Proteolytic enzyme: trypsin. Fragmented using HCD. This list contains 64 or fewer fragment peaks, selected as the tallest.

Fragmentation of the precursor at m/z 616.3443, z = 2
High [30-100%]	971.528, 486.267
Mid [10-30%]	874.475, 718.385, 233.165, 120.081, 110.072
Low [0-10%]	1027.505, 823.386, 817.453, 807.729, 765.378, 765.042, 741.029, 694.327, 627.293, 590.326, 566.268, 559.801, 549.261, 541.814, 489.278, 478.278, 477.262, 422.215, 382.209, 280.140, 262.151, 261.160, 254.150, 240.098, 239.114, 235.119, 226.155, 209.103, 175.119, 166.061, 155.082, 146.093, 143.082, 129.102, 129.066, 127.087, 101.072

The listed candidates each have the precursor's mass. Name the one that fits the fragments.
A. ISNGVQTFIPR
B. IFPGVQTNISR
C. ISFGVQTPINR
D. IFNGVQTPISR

B: IFPGVQTNISR.

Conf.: confident
Peak annotations: 101.07 Imm-Q, 120.08 Imm-F, 127.09 internal PG-CO, 155.08 internal PG, 175.12 y(1), 233.17 a(2), 254.15 internal PGV, 261.16 b(2), 262.15 y(2), 382.21 internal PGVQ, 477.26 y(9)-H2O++, 486.27 y(9)++, 489.28 y(4), 559.80 y(10)++, 590.33 y(5), 718.39 y(6), 817.45 y(7), 874.48 y(8), 971.53 y(9)